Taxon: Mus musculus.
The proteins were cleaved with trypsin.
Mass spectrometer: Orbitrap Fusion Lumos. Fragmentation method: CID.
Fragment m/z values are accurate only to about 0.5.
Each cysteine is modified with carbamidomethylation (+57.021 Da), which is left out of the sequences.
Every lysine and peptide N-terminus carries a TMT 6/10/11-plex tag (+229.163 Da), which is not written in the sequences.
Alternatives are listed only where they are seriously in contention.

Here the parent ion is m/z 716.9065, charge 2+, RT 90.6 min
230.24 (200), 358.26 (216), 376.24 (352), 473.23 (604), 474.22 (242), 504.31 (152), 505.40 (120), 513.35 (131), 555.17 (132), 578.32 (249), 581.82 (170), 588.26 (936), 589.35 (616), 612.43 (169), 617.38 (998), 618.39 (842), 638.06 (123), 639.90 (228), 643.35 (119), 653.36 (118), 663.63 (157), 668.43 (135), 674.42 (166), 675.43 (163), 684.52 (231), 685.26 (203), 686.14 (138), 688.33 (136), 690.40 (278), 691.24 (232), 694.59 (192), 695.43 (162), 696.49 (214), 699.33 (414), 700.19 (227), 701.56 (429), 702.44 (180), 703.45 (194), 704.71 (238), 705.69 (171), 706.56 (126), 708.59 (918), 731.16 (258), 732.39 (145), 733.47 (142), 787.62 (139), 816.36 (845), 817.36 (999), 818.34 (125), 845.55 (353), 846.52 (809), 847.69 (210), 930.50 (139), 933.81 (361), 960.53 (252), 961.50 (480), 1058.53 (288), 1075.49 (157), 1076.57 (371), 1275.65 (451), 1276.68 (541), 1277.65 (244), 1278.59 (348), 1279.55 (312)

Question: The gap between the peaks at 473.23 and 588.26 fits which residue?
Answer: The gap is 115.03, which matches aspartate (D), residue mass 115.03.

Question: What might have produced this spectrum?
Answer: QDDLDLQK
Certainty: high

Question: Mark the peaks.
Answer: {"y1": 376.24, "y2": 504.31, "y3": 617.38, "y4": 732.39, "y5": 845.55, "y6": 960.53, "y7": 1075.49, "b1": 358.26, "b2": 473.23, "b3": 588.26, "b5": 816.36, "y7-NH3": 1058.53, "b2 M+1": 474.22}

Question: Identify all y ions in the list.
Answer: y1, y2, y3, y4, y5, y6 and y7.